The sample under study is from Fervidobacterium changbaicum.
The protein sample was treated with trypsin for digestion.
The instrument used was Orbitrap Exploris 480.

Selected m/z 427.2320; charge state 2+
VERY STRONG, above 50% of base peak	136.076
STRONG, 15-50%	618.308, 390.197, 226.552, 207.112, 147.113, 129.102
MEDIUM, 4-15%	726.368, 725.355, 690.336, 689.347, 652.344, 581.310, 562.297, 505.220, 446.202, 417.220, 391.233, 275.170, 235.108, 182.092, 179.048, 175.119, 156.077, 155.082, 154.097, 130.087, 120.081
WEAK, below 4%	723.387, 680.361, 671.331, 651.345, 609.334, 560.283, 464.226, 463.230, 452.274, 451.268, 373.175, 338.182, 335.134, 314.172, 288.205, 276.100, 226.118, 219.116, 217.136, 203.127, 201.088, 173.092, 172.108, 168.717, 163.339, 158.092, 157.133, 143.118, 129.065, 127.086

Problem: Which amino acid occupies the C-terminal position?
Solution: Lysine, i.e. K.

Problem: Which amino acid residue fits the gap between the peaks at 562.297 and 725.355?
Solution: The match is tyrosine (Y): gap 163.058, residue mass 163.063.

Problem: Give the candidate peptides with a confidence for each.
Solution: KYGNPFK - 95%

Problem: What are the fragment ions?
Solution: 136.076 imm Y, 129.102 y1-H2O+, 147.113 y1+, 120.081 imm F, 725.355 y6+, 130.087 y1-NH3+, 446.202 b4-NH3+, 391.233 y3+, 562.297 y5+, 335.134 int. YGN, 560.283 b5+, 463.230 b4+